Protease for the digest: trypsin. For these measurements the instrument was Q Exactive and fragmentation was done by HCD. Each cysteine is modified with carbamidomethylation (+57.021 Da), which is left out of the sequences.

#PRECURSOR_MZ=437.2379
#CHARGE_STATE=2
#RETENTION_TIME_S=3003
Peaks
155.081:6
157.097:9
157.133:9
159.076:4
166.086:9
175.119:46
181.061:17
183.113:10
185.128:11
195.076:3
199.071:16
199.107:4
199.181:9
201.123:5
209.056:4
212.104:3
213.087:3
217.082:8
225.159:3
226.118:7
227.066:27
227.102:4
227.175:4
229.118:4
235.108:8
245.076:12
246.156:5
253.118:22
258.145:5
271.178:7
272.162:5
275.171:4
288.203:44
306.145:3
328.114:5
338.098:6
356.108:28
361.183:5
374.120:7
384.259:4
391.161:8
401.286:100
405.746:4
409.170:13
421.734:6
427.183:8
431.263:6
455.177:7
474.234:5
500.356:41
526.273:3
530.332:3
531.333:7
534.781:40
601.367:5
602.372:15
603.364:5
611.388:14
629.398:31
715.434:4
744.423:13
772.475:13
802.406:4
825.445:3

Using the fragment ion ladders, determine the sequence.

The neutral mass is 872.461 Da for the 2+ precursor at m/z 437.2379.

y ladder, read from the C-terminal end, beginning with water plus a proton (19.018):
y1 175.119: +156.101 = R
y2 288.203: +113.084 = L/I
y3 401.286: +113.083 = L/I
y4 500.356: +99.070 = V
y5 629.398: +129.042 = E
y6 744.423: +115.025 = D
From the last y ion to the intact peptide (MH+): 129.05 = E

Here is the b series, read from the N-terminus and starting from a proton (1.007):
b2 245.076: +244.069 = a gap that fits D + E, or M(+15.99) + P (order open)
b3 374.120: +129.044 = E

This spectrum was matched to EDEVLIR, which has a computed mass of 872.460 Da. The steps do not tell L from I, so the letters chosen there are not shown by the ladders.

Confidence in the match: very strong
Matched peaks: 175.119 -> y1 | 199.181 -> int. LI-CO | 201.123 -> int. EV-CO | 217.082 -> a2 | 227.066 -> b2-H2O | 227.175 -> int. LI | 229.118 -> int. EV | 245.076 -> b2 | 271.178 -> y2-NH3 | 288.203 -> y2 | 356.108 -> b3-H2O | 374.120 -> b3 | 384.259 -> y3-NH3 | 401.286 -> y3 | 455.177 -> b4-H2O | 500.356 -> y4 | 611.388 -> y5-H2O | 629.398 -> y5 | 744.423 -> y6